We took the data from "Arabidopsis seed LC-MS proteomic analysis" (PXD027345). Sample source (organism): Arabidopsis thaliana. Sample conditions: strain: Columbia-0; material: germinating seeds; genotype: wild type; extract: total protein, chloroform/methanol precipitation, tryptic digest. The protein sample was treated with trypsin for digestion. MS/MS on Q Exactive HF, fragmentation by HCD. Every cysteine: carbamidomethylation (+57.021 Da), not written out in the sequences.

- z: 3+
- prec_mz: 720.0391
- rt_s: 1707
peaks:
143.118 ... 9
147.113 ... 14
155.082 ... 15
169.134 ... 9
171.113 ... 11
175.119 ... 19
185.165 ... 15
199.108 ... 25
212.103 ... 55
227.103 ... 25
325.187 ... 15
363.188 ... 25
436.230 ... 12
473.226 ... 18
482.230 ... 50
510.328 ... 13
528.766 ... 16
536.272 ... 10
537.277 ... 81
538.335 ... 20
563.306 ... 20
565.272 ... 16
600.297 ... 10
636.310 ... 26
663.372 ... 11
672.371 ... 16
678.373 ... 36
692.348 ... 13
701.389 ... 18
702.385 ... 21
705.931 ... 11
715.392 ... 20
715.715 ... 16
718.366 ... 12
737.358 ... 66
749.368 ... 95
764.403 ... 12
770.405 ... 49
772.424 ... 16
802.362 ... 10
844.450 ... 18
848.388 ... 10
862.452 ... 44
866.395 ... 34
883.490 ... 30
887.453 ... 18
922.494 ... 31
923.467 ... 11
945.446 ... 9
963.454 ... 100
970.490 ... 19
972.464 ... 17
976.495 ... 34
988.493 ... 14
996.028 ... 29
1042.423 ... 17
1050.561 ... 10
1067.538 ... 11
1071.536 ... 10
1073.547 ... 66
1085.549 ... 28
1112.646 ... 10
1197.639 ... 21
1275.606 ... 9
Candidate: IGIKNEDIN(deam)SPNLGETVSEK, 0.95
Formula: C91H152N24O36; Calculated monoisotopic mass: 2157.0801 Da; Mass error: +7.1 ppm; Share of listed intensity explained: 38%; Backbone bonds with an ion: 11 of 19; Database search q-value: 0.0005; Measured neutral mass: 2157.095 Da; Stretches of unproven order: I1-G2, I3-D7, N9-S10, T16-V17, S18-E19
Peak identities: a2 143.118, y1 147.113, b2 171.113, internal-PNL 325.187, y3 363.188, y10-NH3^2+ 528.766, y10^2+ 537.277, y5 563.306, y6 692.348, y7 749.368, b7 770.405, y8-H2O 844.450, y8 862.452, b8 883.490, y9 976.495, b10-H2O 1067.538, y10 1073.547, b10 1085.549, y12 1275.606